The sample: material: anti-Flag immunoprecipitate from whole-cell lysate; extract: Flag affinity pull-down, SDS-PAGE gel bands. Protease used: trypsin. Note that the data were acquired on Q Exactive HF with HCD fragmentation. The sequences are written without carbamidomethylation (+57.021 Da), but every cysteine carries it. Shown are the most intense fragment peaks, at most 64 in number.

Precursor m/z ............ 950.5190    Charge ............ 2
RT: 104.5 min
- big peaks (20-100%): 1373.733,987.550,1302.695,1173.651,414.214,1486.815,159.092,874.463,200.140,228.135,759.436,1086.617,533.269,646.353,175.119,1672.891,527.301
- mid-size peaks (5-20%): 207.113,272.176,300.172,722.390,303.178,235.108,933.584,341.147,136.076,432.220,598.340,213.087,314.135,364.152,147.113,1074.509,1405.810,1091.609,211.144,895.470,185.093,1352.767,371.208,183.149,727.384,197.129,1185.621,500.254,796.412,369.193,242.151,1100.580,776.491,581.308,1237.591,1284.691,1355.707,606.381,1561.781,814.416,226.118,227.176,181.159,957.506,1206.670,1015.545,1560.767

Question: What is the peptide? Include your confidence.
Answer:
1. NIWLAESVLDILTEQR | 0.99

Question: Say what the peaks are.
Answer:
159.092 → W immonium
175.119 → y1
200.140 → a2
227.176 → int. IL
228.135 → b2
272.176 → int. IW-CO
300.172 → int. IW
303.178 → y2
371.208 → int. WLA
414.214 → b3
432.220 → y3
500.254 → int. WLAE
527.301 → b4
533.269 → y4
581.308 → b5-NH3
598.340 → b5
646.353 → y5
727.384 → b6
759.436 → y6
814.416 → b7
874.463 → y7
895.470 → b8-H2O
987.550 → y8
1086.617 → y9
1173.651 → y10
1284.691 → y11-H2O
1302.695 → y11
1355.707 → y12-H2O
1373.733 → y12
1486.815 → y13
1672.891 → y14

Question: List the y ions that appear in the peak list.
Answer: y1, y2, y3, y4, y5, y6, y7, y8, y9, y10, y11, y12, y13 and y14.

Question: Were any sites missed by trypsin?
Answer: None.